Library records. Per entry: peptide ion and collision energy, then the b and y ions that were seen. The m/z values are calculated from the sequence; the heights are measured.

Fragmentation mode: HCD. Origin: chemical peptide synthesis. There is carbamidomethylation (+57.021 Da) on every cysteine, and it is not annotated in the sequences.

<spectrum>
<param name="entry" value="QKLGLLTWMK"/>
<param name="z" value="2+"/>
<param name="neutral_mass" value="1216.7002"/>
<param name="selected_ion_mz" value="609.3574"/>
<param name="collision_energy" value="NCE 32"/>
<data>
  <peak mz="961.554" intensity="100.00" ion="y8"/>
  <peak mz="848.470" intensity="87.45" ion="y7"/>
  <peak mz="147.113" intensity="67.92" ion="y1"/>
  <peak mz="678.364" intensity="42.24" ion="y5"/>
  <peak mz="565.280" intensity="41.82" ion="y4"/>
  <peak mz="278.153" intensity="37.99" ion="y2"/>
  <peak mz="464.233" intensity="32.52" ion="y3"/>
  <peak mz="791.448" intensity="18.43" ion="y6"/>
  <peak mz="545.328" intensity="18.01" ion="y9++"/>
  <peak mz="370.245" intensity="17.50" ion="b3"/>
  <peak mz="257.161" intensity="9.06" ion="b2"/>
  <peak mz="1071.602" intensity="7.52" ion="b9"/>
  <peak mz="1089.649" intensity="5.11" ion="y9"/>
</data>
</spectrum>

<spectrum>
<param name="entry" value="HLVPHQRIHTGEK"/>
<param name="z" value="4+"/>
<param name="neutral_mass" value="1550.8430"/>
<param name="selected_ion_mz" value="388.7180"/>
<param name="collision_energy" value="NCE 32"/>
<data>
  <peak mz="251.150" intensity="100.00" ion="b2"/>
  <peak mz="350.219" intensity="99.76" ion="b3"/>
  <peak mz="484.767" intensity="84.18" ion="y8++"/>
  <peak mz="601.823" intensity="80.57" ion="y10++"/>
  <peak mz="147.113" intensity="71.04" ion="y1"/>
  <peak mz="553.297" intensity="64.36" ion="y9++"/>
  <peak mz="401.551" intensity="60.55" ion="y10+++"/>
  <peak mz="469.253" intensity="60.50" ion="b12+++"/>
  <peak mz="426.239" intensity="37.89" ion="b11+++"/>
  <peak mz="434.225" intensity="33.13" ion="y4"/>
  <peak mz="373.549" intensity="30.05" ion="b9+++"/>
  <peak mz="559.820" intensity="26.71" ion="b9++"/>
  <peak mz="292.669" intensity="26.22" ion="b5++"/>
  <peak mz="333.177" intensity="23.67" ion="y3"/>
  <peak mz="434.749" intensity="22.17" ion="b7++"/>
  <peak mz="447.271" intensity="20.65" ion="b4"/>
  <peak mz="491.291" intensity="17.98" ion="b8++"/>
  <peak mz="584.330" intensity="16.21" ion="b5"/>
  <peak mz="369.200" intensity="13.72" ion="y9+++"/>
</data>
</spectrum>

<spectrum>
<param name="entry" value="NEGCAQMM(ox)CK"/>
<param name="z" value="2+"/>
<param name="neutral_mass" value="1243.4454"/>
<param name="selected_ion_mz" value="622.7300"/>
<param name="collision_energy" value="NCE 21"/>
<data>
  <peak mz="1001.367" intensity="100.00" ion="y8"/>
  <peak mz="244.093" intensity="54.69" ion="b2"/>
  <peak mz="585.219" intensity="31.05" ion="y4"/>
  <peak mz="784.315" intensity="24.11" ion="y6"/>
  <peak mz="454.179" intensity="20.36" ion="y3"/>
  <peak mz="501.187" intensity="16.61" ion="y8++"/>
  <peak mz="565.708" intensity="15.62" ion="y9++"/>
  <peak mz="301.114" intensity="15.37" ion="b3"/>
  <peak mz="307.143" intensity="14.64" ion="y2"/>
  <peak mz="461.145" intensity="14.34" ion="b4"/>
</data>
</spectrum>

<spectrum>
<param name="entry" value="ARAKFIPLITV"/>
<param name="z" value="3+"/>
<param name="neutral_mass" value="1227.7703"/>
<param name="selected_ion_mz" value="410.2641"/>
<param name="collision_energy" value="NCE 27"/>
<data>
  <peak mz="449.287" intensity="100.00" ion="b8++"/>
  <peak mz="118.086" intensity="88.33" ion="y1"/>
  <peak mz="219.134" intensity="81.10" ion="y2"/>
  <peak mz="687.430" intensity="66.50" ion="b6"/>
  <peak mz="392.745" intensity="39.48" ion="b7++"/>
  <peak mz="897.567" intensity="36.16" ion="b8"/>
  <peak mz="505.829" intensity="24.52" ion="b9++"/>
  <peak mz="574.346" intensity="13.59" ion="b5"/>
  <peak mz="542.355" intensity="12.66" ion="y5"/>
  <peak mz="344.219" intensity="11.63" ion="b6++"/>
  <peak mz="427.278" intensity="11.14" ion="b4"/>
  <peak mz="556.353" intensity="8.55" ion="b10++"/>
  <peak mz="784.483" intensity="7.69" ion="b7"/>
</data>
</spectrum>

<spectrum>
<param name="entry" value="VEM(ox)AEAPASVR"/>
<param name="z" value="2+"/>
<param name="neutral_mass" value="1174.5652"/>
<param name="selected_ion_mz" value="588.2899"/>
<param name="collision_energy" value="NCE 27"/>
<data>
  <peak mz="529.309" intensity="100.00" ion="y5"/>
  <peak mz="474.234" intensity="96.29" ion="y9++"/>
  <peak mz="600.346" intensity="87.40" ion="y6"/>
  <peak mz="800.426" intensity="86.33" ion="y8"/>
  <peak mz="729.389" intensity="64.75" ion="y7"/>
  <peak mz="947.461" intensity="47.09" ion="y9"/>
  <peak mz="229.118" intensity="45.70" ion="b2"/>
  <peak mz="376.154" intensity="42.19" ion="b3"/>
  <peak mz="175.119" intensity="30.83" ion="y1"/>
  <peak mz="538.756" intensity="23.63" ion="y10++"/>
  <peak mz="447.191" intensity="21.39" ion="b4"/>
  <peak mz="361.219" intensity="11.99" ion="y3"/>
  <peak mz="647.271" intensity="11.58" ion="b6"/>
</data>
</spectrum>